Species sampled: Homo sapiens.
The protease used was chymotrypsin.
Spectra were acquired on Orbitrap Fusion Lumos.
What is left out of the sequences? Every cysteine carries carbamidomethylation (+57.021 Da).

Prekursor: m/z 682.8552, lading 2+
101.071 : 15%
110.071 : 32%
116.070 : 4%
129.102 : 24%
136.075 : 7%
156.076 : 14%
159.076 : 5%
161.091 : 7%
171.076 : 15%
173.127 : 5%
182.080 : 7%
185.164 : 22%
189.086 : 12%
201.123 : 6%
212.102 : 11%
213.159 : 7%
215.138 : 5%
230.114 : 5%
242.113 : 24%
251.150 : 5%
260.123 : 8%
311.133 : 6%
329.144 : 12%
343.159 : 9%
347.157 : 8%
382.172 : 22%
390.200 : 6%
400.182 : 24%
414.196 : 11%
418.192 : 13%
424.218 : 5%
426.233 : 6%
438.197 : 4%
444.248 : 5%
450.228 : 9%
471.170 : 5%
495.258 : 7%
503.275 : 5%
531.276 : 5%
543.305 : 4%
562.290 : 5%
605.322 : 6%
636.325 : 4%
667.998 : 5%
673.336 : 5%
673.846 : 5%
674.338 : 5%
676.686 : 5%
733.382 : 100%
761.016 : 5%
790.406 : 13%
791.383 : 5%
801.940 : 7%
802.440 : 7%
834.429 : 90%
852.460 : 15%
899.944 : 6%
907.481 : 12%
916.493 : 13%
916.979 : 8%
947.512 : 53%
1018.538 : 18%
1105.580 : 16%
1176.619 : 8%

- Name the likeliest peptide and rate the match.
    STASAITPSVSRTS (prob. 99%)

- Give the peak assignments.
  159.076 = int AS; 161.091 = a2+; 171.076 = b2-H2O+; 189.086 = b2+; 212.102 = int ASA-H2O; 215.138 = int IT; 230.114 = int ASA; 242.113 = b3-H2O+; 260.123 = b3+; 329.144 = b4-H2O+; 347.157 = b4+; 390.200 = a5+; 400.182 = b5-H2O+; 418.192 = b5+; 450.228 = y4+; 531.276 = b6+; 636.325 = y6+; 673.846 = prec-H2O++; 674.338 = prec-NH3++; 733.382 = y7+; 834.429 = y8+; 947.512 = y9+; 1018.538 = y10+; 1105.580 = y11+; 1176.619 = y12+

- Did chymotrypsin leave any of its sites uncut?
  Missed cleavages: none.

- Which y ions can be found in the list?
  y4, y6, y7, y8, y9, y10, y11 and y12.

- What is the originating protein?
  Keratin, type II cytoskeletal 5 (KRT5, P13647), residues 18 to 31.